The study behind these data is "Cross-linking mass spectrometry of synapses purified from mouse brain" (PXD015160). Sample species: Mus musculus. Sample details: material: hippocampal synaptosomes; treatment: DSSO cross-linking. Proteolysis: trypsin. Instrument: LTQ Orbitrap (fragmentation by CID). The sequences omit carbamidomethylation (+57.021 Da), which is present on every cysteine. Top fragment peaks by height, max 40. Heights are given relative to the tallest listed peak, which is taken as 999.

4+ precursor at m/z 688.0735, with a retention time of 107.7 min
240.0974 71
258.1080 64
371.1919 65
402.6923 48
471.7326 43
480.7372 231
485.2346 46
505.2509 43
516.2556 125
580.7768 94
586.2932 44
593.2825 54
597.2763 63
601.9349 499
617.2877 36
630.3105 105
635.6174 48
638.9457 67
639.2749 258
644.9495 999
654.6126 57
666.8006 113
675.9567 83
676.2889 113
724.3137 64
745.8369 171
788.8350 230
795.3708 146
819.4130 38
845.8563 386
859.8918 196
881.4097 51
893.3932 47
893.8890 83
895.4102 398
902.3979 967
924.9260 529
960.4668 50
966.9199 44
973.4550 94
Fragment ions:
mz,ion
895.4102,y(15)++
480.7372,b(8)++
859.8918,y(14)++
745.8369,y(12)++
795.3708,y(13)++
516.2556,b(9)++
630.3105,b(11)++
580.7768,b(10)++
973.4550,y(17)++
597.2763,y(15)+++
960.4668,b(8)
402.6923,b(6)++
471.7326,b(8)-H2O++
505.2509,b(4)
Best match: GRQYPW(+15.99)GVAEVENGEHCDFTILR - 30%; or GRQYP(+15.99)WGVAEVENGEHCDFTILR - 10%
The peaks do not settle the modification site.
Observed mass: 2748.265 Da